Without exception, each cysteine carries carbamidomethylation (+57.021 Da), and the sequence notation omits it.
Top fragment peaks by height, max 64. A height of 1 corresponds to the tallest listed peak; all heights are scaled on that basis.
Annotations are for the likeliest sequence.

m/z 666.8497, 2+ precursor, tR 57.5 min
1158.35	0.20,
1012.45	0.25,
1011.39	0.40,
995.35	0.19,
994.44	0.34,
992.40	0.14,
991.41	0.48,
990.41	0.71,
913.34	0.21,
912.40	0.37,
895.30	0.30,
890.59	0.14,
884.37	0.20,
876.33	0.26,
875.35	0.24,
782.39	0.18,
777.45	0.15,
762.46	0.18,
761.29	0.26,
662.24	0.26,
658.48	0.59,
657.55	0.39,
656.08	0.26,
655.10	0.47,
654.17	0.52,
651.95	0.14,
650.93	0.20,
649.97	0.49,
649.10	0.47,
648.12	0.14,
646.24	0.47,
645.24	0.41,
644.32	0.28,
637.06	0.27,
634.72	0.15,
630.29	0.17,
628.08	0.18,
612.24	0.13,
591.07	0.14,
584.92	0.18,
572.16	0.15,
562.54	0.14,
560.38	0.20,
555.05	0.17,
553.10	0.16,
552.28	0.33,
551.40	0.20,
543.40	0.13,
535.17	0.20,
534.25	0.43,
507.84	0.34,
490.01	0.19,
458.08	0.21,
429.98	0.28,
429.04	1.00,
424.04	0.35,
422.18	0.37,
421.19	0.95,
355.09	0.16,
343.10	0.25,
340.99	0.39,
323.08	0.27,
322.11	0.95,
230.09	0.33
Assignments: 322.11: y2, 421.19: y3, 534.25: y4, 662.24: y5, 761.29: y6, 875.35: y7, 990.41: y8, 552.28: y9(2+), 230.09: b2, 343.10: b3, 458.08: b4, 572.16: b5, 912.40: b8, 1011.39: b9, 555.05: b5-NH3, 654.17: b6-NH3, 895.30: b8-NH3, 994.44: b9-NH3, 884.37: a8, 657.55: parent-H2O(2+), 422.18: y3 13C, 535.17: y4 13C, 913.34: b8 13C, 991.41: y8 13C, 995.35: b9-NH3 13C, 1012.45: b9 13C
Match: DNIDNVQIVFR
Certainty: 0.99
Other contenders: n/a
Modified residues: none
Formula: C58H93N17O19
Calculated monoisotopic mass: 1331.6834 Da
Error: +1.1 ppm
Explained intensity: 48%
Cleavages seen: 8 of 10
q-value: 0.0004
Measured neutral mass: 1331.685 Da
Order not fixed by the main ion series: D1-N2, F10-R11

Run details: The protease here was trypsin. For these spectra the fragmentation method was CID. Fragment m/z values are accurate only to about 0.5.